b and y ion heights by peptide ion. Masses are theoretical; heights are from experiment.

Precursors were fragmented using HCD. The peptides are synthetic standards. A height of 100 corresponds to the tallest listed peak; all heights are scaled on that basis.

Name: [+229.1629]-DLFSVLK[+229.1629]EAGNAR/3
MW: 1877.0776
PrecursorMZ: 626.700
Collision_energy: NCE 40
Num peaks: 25
175.1190 99 y(1)
246.1561 12 y(2)
345.1971 100 b(1)
360.1990 9 y(3)
417.2205 14 y(4)
458.2812 62 b(2)
488.2576 61 y(5)
544.3247 17 y(8) 2+
605.3496 49 b(3)
617.3002 24 y(6)
631.3997 34 b(7) 2+
637.3749 20 y(10) 2+
692.3817 61 b(4)
695.9210 28 b(8) 2+
710.9091 21 y(11) 2+
731.4395 16 b(9) 2+
759.9503 28 b(10) 2+
767.4512 49 y(12) 2+
791.4501 37 b(5)
816.9717 36 b(11) 2+
852.4902 32 b(12) 2+
904.5341 26 b(6)
974.5580 13 y(7)
1087.6421 14 y(8)
1273.7426 18 y(10)

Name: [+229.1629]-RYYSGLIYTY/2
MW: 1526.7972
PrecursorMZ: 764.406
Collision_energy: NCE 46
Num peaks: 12
182.0812 51 y(1)
283.1288 24 y(2)
386.2713 33 b(1)
428.7294 54 b(5) 2+
485.2714 17 b(6) 2+
541.8134 2 b(7) 2+
549.3347 7 b(2)
712.3979 6 b(3)
799.4300 17 b(4)
856.4515 100 b(5)
969.5355 38 b(6)
1082.6196 2 b(7)

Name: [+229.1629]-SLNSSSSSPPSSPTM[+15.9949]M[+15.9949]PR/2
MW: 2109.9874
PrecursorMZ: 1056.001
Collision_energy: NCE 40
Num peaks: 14
175.1190 17 y(1)
272.1717 47 y(2)
317.2022 82 b(1)
419.2071 3 y(3)
430.2863 48 b(2)
544.3292 58 b(3)
631.3613 32 b(4)
718.3933 37 b(5)
805.4253 41 b(6)
892.4573 52 b(7)
979.4894 100 b(8)
1260.6270 10 b(11)
1347.6589 18 b(12)
1545.7594 5 b(14)

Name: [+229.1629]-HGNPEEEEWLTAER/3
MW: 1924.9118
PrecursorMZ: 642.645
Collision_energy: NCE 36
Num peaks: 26
175.1190 20 y(1)
269.6504 32 b(3) 2+
304.1616 1 y(2)
318.1768 17 b(4) 2+
367.2291 11 b(1)
375.1987 12 y(3)
382.6981 22 b(5) 2+
424.2506 8 b(2)
447.2194 17 b(6) 2+
476.2463 41 y(4)
511.7407 13 b(7) 2+
538.2935 100 b(3)
576.2620 6 b(8) 2+
589.3304 45 y(5)
635.3463 1 b(4)
669.3016 3 b(9) 2+
694.8201 1 y(11) 2+
764.3889 17 b(5)
775.4097 44 y(6)
893.4315 11 b(6)
904.4523 23 y(7)
1022.4741 10 b(7)
1033.4949 18 y(8)
1151.5166 15 b(8)
1162.5375 21 y(9)
1291.5801 3 y(10)

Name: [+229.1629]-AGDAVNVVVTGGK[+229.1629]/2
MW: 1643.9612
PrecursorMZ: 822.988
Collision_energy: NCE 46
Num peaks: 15
301.2073 16 b(1)
358.2288 8 b(2)
376.2757 7 y(1)
433.2972 7 y(2)
473.2557 100 b(3)
490.3187 12 y(3)
544.2928 37 b(4)
591.3663 12 y(4)
643.3613 18 b(5)
644.3771 3 y(11) 2+
690.4348 6 y(5)
757.4042 38 b(6)
789.5032 3 y(6)
856.4726 10 b(7)
955.5410 3 b(8)

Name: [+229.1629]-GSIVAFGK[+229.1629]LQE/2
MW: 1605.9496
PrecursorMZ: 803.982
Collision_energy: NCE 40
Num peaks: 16
148.0604 6 y(1)
287.1917 26 b(1)
374.2237 76 b(2)
487.3078 70 b(3)
586.3762 66 b(4)
609.8842 30 b(8) 2+
657.4133 61 b(5)
666.4262 11 b(9) 2+
730.4555 9 b(10) 2+
746.4610 9 y(4)
803.4824 25 y(5)
804.4817 100 b(6)
861.5032 9 b(7)
950.5508 12 y(6)
1021.5880 13 y(7)
1120.6564 7 y(8)

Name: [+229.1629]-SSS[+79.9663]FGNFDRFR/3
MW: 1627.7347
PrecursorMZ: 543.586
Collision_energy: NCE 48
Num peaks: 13
175.1190 100 y(1)
239.6479 72 y(3) 2+
297.1613 6 y(4) 2+
317.2022 58 b(1)
322.1874 67 y(2)
370.6956 6 y(5) 2+
404.2343 22 b(2)
427.7170 3 y(6) 2+
456.2278 8 y(7) 2+
478.2885 15 y(3)
529.7620 5 y(8) 2+
593.3154 2 y(4)
911.4482 2 y(7)

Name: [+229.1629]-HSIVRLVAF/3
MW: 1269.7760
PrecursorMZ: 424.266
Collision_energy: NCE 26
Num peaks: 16
166.0863 45 y(1)
184.1182 2 b(1) 2+
227.6342 3 b(2) 2+
237.1234 12 y(2)
284.1762 1 b(3) 2+
367.2291 10 b(1)
411.7610 13 b(5) 2+
454.2611 9 b(2)
468.3030 18 b(6) 2+
517.8372 75 b(7) 2+
553.3558 100 b(8) 2+
567.3452 3 b(3)
605.3770 6 y(5)
704.4454 26 y(6)
817.5294 3 y(7)
904.5615 2 y(8)

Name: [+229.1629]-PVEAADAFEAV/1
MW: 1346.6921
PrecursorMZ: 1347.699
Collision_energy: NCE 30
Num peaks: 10
327.2230 1 b(1)
426.2914 24 b(2)
555.3340 48 b(3)
626.3711 37 b(4)
697.4082 26 b(5)
812.4351 100 b(6)
883.4723 49 b(7)
1030.5406 32 b(8)
1159.5833 40 b(9)
1230.6204 21 b(10)

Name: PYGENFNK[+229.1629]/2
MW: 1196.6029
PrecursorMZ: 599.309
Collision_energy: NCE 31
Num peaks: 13
261.1234 44 b(2)
318.1448 26 b(3)
376.2757 73 y(1)
447.1874 33 b(4)
490.3187 100 y(2)
550.7823 13 y(7) 2+
561.2303 8 b(5)
637.3871 61 y(3)
708.2988 6 b(6)
751.4300 57 y(4)
880.4726 13 y(5)
937.4941 84 y(6)
1100.5574 17 y(7)

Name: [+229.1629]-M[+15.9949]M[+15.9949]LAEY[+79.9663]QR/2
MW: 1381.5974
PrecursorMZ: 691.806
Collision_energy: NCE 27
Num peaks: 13
175.1190 100 y(1)
377.2056 44 b(1)
524.2410 19 b(2)
546.2072 79 y(3)
637.3251 46 b(3)
675.2498 21 y(4)
708.3622 34 b(4)
746.2869 42 y(5)
837.4048 65 b(5)
859.3710 37 y(6)
1006.4064 27 y(7)
1080.4344 19 b(6)
1208.4930 33 b(7)

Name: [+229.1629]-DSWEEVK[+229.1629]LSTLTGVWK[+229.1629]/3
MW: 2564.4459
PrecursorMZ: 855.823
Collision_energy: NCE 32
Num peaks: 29
345.1971 35 b(1)
376.2757 72 y(1)
432.2292 15 b(2)
562.3550 89 y(2)
618.3085 6 b(3)
661.4235 16 y(3)
666.8636 85 b(7) 2+
718.4449 71 y(4)
723.4056 100 b(8) 2+
747.3511 22 b(4)
766.9217 57 b(9) 2+
796.0028 32 y(10) 2+
817.4455 69 b(10) 2+
819.4926 94 y(5)
845.5370 27 y(11) 2+
873.9875 74 b(11) 2+
910.0583 24 y(12) 2+
924.5114 55 b(12) 2+
932.5767 28 y(6)
953.0221 57 b(13) 2+
974.5796 18 y(13) 2+
975.4621 20 b(6)
1002.5563 74 b(14) 2+
1033.6244 29 y(7)
1067.6193 19 y(14) 2+
1095.5959 19 b(15) 2+
1111.1353 38 y(15) 2+
1120.6564 54 y(8)
1233.7405 26 y(9)

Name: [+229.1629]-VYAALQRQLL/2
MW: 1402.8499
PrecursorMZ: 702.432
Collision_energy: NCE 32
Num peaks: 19
132.1019 4 y(1)
245.1860 9 y(2)
329.2386 100 b(1)
373.2445 3 y(3)
492.3019 31 b(2)
516.3136 74 b(7) 2+
529.3456 9 y(4)
563.3391 29 b(3)
580.3429 40 b(8) 2+
634.3762 49 b(4)
636.8849 65 b(9) 2+
657.4042 12 y(5)
747.4603 39 b(5)
770.4883 11 y(6)
841.5254 14 y(7)
875.5188 19 b(6)
912.5625 24 y(8)
1031.6199 3 b(7)
1075.6259 73 y(9)